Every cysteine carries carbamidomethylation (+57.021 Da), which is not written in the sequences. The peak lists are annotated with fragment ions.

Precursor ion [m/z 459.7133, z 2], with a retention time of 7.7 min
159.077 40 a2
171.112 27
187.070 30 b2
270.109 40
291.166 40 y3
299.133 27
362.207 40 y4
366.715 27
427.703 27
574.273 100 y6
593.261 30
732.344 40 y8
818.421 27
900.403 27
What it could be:
1. ADASPDAGSK, 0.90
Modified residues: none; Molecular formula: C36H59N11O17; Calculated mass: 917.4090 Da; Precursor mass error: +3.3 ppm; Bond coverage: 4 of 9; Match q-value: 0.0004; Residues the ladder does not order: A1-D2, A3-S4, P5-D6, G8-K10

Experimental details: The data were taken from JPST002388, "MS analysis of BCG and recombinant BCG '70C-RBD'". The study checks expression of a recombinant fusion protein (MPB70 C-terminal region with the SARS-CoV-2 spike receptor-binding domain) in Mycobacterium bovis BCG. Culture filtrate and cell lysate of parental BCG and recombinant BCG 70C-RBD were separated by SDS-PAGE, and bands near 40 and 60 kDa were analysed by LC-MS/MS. Sample details: organism: Mycobacterium bovis BCG; medium: Sauton medium; extract: SDS-PAGE gel band, in-gel trypsin digest. Digestion protease: trypsin. Data were collected on TripleTOF 5600.